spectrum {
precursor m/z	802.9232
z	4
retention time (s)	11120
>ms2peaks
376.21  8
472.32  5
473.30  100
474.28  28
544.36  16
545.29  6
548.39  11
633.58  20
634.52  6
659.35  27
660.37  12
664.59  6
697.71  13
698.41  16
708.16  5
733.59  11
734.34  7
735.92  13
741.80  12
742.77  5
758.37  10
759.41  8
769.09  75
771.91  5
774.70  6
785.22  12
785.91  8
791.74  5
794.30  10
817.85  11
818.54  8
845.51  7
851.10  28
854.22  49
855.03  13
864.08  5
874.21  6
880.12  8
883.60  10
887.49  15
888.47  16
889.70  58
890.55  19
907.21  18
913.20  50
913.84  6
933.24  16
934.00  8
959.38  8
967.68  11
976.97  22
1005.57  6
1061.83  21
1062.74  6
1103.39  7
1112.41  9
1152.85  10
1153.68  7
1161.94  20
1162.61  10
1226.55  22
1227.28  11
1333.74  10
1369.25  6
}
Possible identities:
  (tmt)-NHEEEVQGLEAQIASSGLTVEVDAPK(tmt) | secure
Mods: a TMT 6/10/11-plex tag on the N-terminus and a TMT 6/10/11-plex tag on K26 | Chemical formula: C132[13C]8H228N34[15N]2O49 | Calculated mass: 3207.6665 Da | Mass error: -0.9 ppm | Explained intensity: 46%
Fragment assignments: {"y2": 473.30, "b14²⁺": 889.70, "b13²⁺": 854.22, "y2 M+1": 474.28, "y4": 659.35, "b16²⁺": 976.97, "b21²⁺ or y22-H2O²⁺": 1226.55, "b18²⁺": 1061.83, "b9²⁺": 633.58, "b15²⁺": 933.24, "y3": 544.36, "y6": 887.49, "y4 M+1": 660.37, "b16-H2O²⁺ or b6": 967.68, "b11²⁺": 733.59, "b7²⁺": 548.39, "y5": 758.37, "y1": 376.21, "y3 M+1": 545.29}

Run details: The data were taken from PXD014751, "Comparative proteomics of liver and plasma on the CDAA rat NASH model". Sampled organism(s): Rattus norvegicus. Sample conditions: strain: Han Wistar (RjHan:WI); time: 12 weeks on diet; diet: CDAA and CSAA animals mixed in one TMT plex. Cleaved with trypsin. Tandem mass spectra were obtained on Orbitrap Fusion Lumos by means of CID fragmentation. MS2 resolution: low (0.5 m/z tolerance).